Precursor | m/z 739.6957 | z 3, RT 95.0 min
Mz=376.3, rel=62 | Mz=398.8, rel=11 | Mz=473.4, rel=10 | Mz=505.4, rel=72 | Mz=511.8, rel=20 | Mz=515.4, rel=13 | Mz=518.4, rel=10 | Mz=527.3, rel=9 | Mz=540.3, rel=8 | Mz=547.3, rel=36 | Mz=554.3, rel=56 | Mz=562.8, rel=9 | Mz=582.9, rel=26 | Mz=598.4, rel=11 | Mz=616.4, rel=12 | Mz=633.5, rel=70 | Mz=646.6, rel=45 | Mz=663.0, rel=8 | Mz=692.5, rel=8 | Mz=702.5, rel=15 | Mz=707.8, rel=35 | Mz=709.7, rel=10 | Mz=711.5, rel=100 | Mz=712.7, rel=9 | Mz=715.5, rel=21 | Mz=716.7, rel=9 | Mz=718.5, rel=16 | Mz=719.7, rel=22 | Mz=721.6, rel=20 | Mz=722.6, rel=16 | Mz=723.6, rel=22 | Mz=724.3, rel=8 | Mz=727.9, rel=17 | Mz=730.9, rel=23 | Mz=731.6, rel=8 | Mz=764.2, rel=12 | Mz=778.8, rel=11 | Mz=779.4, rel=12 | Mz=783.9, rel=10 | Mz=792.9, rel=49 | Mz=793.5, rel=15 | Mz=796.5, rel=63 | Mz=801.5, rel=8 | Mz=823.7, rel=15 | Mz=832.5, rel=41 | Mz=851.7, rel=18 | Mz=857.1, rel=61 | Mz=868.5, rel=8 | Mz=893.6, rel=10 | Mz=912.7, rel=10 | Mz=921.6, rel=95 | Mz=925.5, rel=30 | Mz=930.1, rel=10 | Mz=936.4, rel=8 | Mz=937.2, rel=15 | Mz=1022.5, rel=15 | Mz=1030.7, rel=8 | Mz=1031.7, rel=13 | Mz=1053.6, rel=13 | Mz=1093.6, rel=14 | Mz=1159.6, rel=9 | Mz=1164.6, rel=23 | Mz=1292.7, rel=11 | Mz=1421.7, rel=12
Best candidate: DHAMVPLEEAAQEYQEK[TMT6plex]
Confidence: 0.99
PTMs: a TMT 6/10/11-plex tag on K17
Mass error: +1.4 ppm
Explained intensity: 71%
Backbone bonds with an ion: 10 of 16
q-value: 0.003
Observed mass: 2216.065 Da
Peak labels: b13 2+ 711.5; b16 2+ 921.6; y2 505.4; y3 633.5; y4 796.5; y1 376.3; b15 2+ 857.1; b5 554.3; b14 2+ 792.9; b12 2+ 646.6; y12 2+ 832.5; b10 2+ 547.3; y5 925.5; b11 2+ 582.9; b11 1164.6; b9 2+ 511.8; y10-H2O 2+ 718.5; b13-H2O 2+ 702.5; b9 1022.5; b10 1093.6; y6 1053.6; b13 1421.7; y3-NH3 616.4; y4-NH3 779.4; y8 2+ 598.4; b12 1292.7; y4 2+ 398.8; b16-H2O 2+ 912.7; b8 893.6; y11 2+ or b14-H2O 2+ 783.9; y7 2+ 562.8; y9 2+ 663.0

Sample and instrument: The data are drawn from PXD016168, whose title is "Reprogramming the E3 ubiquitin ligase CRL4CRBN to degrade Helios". The analysed material came from Homo sapiens. Experimental condition: run type: fraction series; strain: Jurkat; material: cells; health: T-cell acute lymphoblastic leukemia cell line; time: 4 hours; tmt channels: vehicle (DMSO) x3, ALV1 1 µM, ALV2 1 µM; fraction: 16. Enzyme used for proteolysis: trypsin. Precursors were fragmented using CID; instrument: Orbitrap Fusion Lumos. Fragment masses are of low resolution, good to about 0.5 m/z.